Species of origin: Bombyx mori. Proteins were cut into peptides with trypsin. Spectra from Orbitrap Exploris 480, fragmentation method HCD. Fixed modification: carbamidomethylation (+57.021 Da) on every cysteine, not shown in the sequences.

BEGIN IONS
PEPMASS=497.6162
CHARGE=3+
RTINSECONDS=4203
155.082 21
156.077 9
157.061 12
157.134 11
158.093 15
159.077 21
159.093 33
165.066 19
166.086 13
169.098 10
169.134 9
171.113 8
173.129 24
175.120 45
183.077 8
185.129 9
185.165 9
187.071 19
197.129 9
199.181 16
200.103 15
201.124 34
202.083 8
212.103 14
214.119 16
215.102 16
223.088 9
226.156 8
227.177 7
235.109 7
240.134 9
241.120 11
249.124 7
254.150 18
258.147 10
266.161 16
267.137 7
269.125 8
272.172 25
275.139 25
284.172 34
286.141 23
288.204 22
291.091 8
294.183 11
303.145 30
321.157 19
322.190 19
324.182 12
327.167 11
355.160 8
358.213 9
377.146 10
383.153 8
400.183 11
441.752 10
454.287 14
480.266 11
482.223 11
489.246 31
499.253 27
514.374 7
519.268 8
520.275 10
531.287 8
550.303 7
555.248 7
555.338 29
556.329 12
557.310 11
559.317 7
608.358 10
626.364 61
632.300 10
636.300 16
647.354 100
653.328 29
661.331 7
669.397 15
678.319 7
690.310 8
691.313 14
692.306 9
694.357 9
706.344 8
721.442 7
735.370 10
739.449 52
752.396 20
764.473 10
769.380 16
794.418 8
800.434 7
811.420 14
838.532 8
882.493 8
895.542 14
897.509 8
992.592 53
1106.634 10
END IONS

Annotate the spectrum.
284.172 (y2 +HK) | 626.364 (y6) | 739.449 (y7 +I) | 895.542 (y9 +GV) | 992.592 (y10 +P) | 1106.634 (y11 +N) | 215.102 (b2 +VN(+0.98)) | 286.141 (b3 +A) | 499.253 (b5 +VN) | 653.328 (b7 +PG) | 752.396 (b8 +V) | 266.161 (y2-H2O) | 608.358 (y6-H2O) | 721.442 (y7-H2O) | 482.223 (b5-NH3) | 636.300 (b7-NH3) | 735.370 (b8-NH3) | 258.147 (a3) | 254.150 (PGV internal) | 269.125 (NPG internal) | 400.183 (N(+0.98)AVN internal)

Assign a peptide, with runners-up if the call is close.
VN(+0.98)AVNPGVIATGLHK, very likely

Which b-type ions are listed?
b2, b3, b5, b7 and b8.

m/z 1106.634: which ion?
Ion: y11. m/z: 1106.634. Corresponds to the last 11 residues (NPGVIATGLHK), charge 1+.